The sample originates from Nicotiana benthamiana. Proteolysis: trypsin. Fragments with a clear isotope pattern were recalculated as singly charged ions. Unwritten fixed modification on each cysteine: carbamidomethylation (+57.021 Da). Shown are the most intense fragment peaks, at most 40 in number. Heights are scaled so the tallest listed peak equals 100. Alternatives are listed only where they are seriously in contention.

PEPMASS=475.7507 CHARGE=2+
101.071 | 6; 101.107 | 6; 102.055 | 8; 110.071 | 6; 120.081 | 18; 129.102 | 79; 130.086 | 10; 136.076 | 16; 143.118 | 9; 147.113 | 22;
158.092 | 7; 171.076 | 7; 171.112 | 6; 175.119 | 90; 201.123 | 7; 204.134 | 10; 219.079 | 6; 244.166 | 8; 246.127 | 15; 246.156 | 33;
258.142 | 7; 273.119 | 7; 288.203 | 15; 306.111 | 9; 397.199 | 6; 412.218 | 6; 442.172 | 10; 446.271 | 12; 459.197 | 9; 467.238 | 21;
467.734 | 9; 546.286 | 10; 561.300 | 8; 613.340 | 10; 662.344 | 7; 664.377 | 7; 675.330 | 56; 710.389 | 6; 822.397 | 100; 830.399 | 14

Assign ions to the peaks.
* 175.119 = y1 +R
* 288.203 = y2 +L
* 546.286 = y4 +EE
* 675.330 = y5 +E
* 822.397 = y6 +F
* 158.092 = y1-NH3
* 101.107 = a1
* 467.238 = precursor-NH3 2+
* 102.055 = E immonium
* 120.081 = F immonium

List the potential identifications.
KFEEELR
How sure: very strong, 99%

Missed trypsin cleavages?
1, after K1.

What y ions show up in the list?
y1, y2, y4, y5 and y6.

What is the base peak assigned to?
m/z 822.397 is assigned as y6, that is, the last 6 residues (FEEELR), charge 1+.

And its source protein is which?
Zinc finger CCCH domain-containing protein 55-like (LOC107766755, A0AC58SC70, Nicotiana tabacum), residues 655 to 661.